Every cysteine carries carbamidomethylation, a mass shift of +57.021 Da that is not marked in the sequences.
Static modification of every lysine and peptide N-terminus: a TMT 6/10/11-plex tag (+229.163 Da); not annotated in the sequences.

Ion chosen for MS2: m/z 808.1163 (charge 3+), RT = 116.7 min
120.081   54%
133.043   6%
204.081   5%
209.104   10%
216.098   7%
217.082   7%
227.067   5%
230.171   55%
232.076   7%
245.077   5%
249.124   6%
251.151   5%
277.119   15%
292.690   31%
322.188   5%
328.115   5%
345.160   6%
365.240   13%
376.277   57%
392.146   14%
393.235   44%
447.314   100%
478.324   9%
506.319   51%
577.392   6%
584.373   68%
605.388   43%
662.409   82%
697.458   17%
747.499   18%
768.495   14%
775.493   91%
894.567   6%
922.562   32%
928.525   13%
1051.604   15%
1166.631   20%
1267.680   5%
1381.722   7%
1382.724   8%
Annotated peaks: 447.314 [y2], 584.373 [y3], 376.277 [y1], 230.171 [intact tag], 292.690 [y3 2+], 1382.724 [b9 isotope], 1381.722 [b9], 133.043 [imm. C(cam)]
Ranked matches:
1) EELHRDCLVLATATHAK	0.90
Modifications: only the fixed ones | Monoisotopic mass: 2421.3204 Da | Precursor mass error: +2.7 ppm | Backbone bonds with an ion: 4 of 16 | Protein: Gem-associated protein 5 (Gemin5, Q8BX17) | Residues: 859-875 | Species: Mus musculus | Precursor neutral mass: 2421.327 Da | Residues whose order the peaks leave open: E1-V9, L10-T14

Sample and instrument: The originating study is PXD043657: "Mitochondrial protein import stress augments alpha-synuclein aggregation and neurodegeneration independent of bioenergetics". In terms of species, the sample is from Mus musculus. The sample: material: spinal cord, Triton X-100 insoluble fraction; extract: 0.5% Triton X-100 insoluble fraction. Proteins were cut into peptides with trypsin. The peptides were measured on Orbitrap Fusion Lumos.